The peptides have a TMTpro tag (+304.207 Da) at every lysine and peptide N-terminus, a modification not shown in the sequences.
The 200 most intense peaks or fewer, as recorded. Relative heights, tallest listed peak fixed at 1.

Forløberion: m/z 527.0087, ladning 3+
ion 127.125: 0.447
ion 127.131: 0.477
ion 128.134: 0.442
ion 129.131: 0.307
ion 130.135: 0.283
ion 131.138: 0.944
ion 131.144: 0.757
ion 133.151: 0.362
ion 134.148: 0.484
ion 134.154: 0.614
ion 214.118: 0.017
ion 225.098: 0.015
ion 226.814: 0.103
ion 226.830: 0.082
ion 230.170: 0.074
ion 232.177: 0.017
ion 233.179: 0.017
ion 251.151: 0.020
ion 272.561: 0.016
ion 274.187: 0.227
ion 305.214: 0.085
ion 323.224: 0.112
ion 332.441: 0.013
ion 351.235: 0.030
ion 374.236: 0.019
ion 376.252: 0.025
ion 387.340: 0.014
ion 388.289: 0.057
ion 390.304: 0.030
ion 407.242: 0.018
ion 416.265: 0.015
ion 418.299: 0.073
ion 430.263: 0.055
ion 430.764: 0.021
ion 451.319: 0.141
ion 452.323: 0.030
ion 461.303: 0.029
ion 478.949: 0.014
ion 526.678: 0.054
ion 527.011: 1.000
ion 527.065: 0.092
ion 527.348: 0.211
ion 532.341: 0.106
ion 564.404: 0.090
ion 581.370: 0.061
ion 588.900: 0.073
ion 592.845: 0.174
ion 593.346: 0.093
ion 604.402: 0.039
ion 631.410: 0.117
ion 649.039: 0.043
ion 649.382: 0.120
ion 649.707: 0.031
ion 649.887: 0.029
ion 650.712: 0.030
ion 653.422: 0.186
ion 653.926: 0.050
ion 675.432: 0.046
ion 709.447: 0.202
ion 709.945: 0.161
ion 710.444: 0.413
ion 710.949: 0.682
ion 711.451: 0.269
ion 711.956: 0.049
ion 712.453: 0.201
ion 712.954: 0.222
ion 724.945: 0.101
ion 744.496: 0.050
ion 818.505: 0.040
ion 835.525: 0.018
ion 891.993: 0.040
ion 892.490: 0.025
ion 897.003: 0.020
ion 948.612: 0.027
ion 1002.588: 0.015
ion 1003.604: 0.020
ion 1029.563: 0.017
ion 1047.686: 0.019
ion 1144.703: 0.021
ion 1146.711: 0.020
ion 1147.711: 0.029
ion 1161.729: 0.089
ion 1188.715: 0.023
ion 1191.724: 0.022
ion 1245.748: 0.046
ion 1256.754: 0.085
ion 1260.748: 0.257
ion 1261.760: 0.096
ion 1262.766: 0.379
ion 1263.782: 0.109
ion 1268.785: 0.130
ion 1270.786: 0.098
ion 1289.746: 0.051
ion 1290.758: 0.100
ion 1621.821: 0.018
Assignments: 527.011 [precursor+++]; 131.138 [tag reporter]; 131.144 [tag reporter]; 134.154 [tag reporter]; 134.148 [tag reporter]; 127.131 [tag reporter]; 127.125 [tag reporter]; 128.134 [tag reporter]; 133.151 [tag reporter]; 129.131 [tag reporter]; 130.135 [tag reporter]; 274.187 [y2]; 527.348 [precursor+++ iso1]; 653.422 [b6++]; 631.410 [b3]; 532.341 [b2]; 1161.729 [y7]; 305.214 [tag ion]; 588.900 [b5++]; 418.299 [b1]; 581.370 [y7++]; 744.496 [b4]; 653.926 [b6++ iso1]; 675.432 [internal IKE]; 818.505 [y4-NH3]; 390.304 [a1]; 948.612 [y5]; 1144.703 [y7-NH3]; 1047.686 [y6]; 835.525 [y4]
Candidate sequences: {"INVIKEVR": "99%"}
Modifications: only the fixed ones; Formula: C59[13C]14H129N15[15N]4O18; Calculated mass: 1578.0114 Da; Precursor error: -4.5 ppm; Matched intensity: 58%; Bonds covered: 6 of 7; Source protein: Large ribosomal subunit protein bL12 (rplL, Q6MJ06); Species: Bdellovibrio bacteriovorus; Observed mass: 1578.004 Da

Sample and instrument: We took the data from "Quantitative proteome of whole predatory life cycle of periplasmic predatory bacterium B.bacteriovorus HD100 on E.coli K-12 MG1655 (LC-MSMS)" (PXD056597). The biological source of the sample is Bdellovibrio bacteriovorus HD100. Conditions of this sample: strain: HD100 and K-12 MG1655; material: cell pellet; genotype: wild type; medium: Ca/HEPES buffer. Digestion: trypsin. The mass spectrometer used for acquisition was Orbitrap Fusion Lumos.